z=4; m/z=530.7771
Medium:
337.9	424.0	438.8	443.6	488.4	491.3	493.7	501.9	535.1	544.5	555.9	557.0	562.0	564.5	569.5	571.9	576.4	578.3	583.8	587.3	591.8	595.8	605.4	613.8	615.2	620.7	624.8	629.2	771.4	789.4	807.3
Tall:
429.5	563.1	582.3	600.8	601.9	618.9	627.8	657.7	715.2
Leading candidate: DKAVKETIEWLDSNTTAAK
Match confidence: highly likely, 90%
Modifications: none; Backbone bonds with an ion: 5 of 18; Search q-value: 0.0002; Protein match: Probable heat shock protein ssa2 (ssa2, O59855); Position in protein: 569-587; Precursor neutral mass: 2119.079 Da
Annotated peaks: 491.3 is y5 | 605.4 is y6 | 807.3 is y8 | 600.8 is b10^2 | 657.7 is b11^2 | 438.8 is b11^3 | 715.2 is b12^2 | 591.8 is b10-18^2

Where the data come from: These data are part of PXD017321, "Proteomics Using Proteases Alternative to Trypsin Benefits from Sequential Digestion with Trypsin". The sample comes from Schizosaccharomyces pombe OY26. Acquisition: CID on LTQ Orbitrap Elite. The fragment scans are low resolution (about ±0.5 m/z).